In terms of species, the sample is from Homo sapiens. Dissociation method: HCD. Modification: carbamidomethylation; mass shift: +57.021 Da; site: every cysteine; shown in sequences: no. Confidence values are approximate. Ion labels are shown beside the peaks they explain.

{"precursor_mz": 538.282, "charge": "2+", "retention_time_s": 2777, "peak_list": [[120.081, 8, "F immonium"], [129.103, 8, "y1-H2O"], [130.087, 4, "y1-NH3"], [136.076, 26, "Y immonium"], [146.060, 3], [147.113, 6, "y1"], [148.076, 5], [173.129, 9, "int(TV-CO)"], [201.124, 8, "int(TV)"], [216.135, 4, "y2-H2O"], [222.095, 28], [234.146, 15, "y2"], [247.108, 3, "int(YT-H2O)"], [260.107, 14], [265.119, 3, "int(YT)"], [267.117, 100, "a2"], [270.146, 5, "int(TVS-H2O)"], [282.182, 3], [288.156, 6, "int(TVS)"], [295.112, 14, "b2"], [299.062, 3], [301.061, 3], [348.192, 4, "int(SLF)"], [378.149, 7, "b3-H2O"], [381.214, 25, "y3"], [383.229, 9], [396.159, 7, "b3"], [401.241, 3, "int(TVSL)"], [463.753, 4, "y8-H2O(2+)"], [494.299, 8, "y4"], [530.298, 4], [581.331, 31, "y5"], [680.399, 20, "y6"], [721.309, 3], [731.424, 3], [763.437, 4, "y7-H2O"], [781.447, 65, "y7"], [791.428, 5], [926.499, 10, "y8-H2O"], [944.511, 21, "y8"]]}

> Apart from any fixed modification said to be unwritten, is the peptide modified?
Negative.

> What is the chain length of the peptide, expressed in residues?
It has 9 residues.

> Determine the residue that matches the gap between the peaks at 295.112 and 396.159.
For a gap of 101.047, the match is threonine (T), with residue mass 101.048.

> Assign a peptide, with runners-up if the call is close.
1) MYTVSLFSK	very strong

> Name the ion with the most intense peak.
The signal at m/z 267.117 is annotated a2: the first 2 residues (MY), charge 1+, minus CO.

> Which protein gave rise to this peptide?
Cytoplasmic tyrosine-protein kinase BMX (BMX, P51813), residues 329 to 337.

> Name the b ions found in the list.
b2 and b3.